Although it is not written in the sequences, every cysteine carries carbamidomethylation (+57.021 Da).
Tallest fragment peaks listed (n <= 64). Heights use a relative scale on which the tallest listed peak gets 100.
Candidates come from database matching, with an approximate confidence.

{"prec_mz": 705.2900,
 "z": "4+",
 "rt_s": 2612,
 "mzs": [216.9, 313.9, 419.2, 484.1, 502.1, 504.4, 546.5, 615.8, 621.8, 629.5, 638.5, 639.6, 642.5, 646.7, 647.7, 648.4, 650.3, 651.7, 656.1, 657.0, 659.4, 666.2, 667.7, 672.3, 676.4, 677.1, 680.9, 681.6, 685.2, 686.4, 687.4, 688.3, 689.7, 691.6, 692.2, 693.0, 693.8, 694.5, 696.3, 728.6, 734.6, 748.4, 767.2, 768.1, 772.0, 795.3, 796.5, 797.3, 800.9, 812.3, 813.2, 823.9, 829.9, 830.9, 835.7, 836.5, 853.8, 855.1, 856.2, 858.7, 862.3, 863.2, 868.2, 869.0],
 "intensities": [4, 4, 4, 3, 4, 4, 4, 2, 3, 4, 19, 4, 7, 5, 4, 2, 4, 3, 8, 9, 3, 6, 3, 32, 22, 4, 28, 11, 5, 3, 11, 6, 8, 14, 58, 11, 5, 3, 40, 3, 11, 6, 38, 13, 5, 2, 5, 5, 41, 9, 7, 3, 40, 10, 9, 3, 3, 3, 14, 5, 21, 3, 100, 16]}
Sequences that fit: {"DTDSTGS[+79.9663]PDRDGMQPSPHEPPYHSK": 0.65, "DTDST[+79.9663]GSPDRDGMQPSPHEPPYHSK": 0.15, "DTDS[+79.9663]TGSPDRDGMQPSPHEPPYHSK": 0.10}
From protein: SH3-containing GRB2-like protein 3-interacting protein 1 (Sgip1, Q8VD37) | Protein positions: 21-45
Identified fragments, taking the likeliest candidate:
- 419.2: b4+
- 502.1: b5-H2O+
- 638.5: y11++
- 659.4: b13-H3PO4++
- 680.9: precursor-H3PO4++++
- 767.2: y20+++
- 796.5: y14++
- 800.9: y21+++
- 829.9: y22+++ or b23-H3PO4+++
- 868.2: y23+++

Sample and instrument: Origin (species): Mus musculus. The protease used was trypsin. Recorded with CID fragmentation (instrument: LTQ Orbitrap Elite). Fragment tolerance: 0.5 m/z.